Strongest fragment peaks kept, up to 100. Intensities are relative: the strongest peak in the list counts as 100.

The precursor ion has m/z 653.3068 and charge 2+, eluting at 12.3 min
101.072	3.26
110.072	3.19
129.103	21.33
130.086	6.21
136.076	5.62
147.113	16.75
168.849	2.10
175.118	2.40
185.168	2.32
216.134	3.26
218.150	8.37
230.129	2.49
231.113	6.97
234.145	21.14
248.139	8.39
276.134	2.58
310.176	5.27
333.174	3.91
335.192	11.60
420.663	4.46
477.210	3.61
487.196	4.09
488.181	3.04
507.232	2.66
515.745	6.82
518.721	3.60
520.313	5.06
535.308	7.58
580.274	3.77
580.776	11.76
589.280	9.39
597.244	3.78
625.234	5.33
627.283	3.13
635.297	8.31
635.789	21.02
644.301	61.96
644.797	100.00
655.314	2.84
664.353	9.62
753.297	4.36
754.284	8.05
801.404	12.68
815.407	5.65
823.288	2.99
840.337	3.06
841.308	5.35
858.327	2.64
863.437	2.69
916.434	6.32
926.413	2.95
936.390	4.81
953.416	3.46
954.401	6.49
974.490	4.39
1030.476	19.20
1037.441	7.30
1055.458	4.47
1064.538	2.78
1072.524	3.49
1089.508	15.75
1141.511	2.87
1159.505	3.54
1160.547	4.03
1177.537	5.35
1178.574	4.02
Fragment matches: 147.113: y1, 234.145: y2, 335.192: y3, 535.308: y5, 664.353: y6, 801.404: y7, 916.434: y8, 1030.476: y9, 515.745: y9++, 1177.537: y10, 589.280: y10++, 276.134: b2, 858.327: b7, 1159.505: b10, 129.103: y1-H2O, 130.086: y1-NH3, 216.134: y2-H2O, 507.232: y9-NH3++, 580.274: y10-H2O++, 580.776: y10-NH3++, 487.196: b4-H2O, 488.181: b4-NH3, 625.234: b5-NH3, 753.297: b6-H2O, 754.284: b6-NH3, 840.337: b7-H2O, 841.308: b7-NH3, 420.663: b7-H2O++, 953.416: b8-H2O, 954.401: b8-NH3, 477.210: b8-H2O++, 1055.458: b9-NH3, 1141.511: b10-H2O, 101.072: a1, 248.139: a2, 644.301: prec-H2O++, 644.797: prec-NH3++, 110.072: imm(H)
Peptide: QFNDHESLTSK
Conf.: 99%
Mass error: -0.5 ppm | Explained intensity: 74% | Bond coverage: 10 of 10 | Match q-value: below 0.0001 | Source protein: TonB-dependent receptor (Celly_3126, F0RDY8) | Organism: Cellulophaga lytica | Stretches of unproven order: none

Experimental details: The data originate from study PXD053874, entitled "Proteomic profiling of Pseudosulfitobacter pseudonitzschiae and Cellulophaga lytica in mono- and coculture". Organisms in this study: Cellulophaga lytica and Pseudosulfitobacter pseudonitzschiae. The protease used was trypsin. These are HCD spectra acquired on Orbitrap Exploris 480.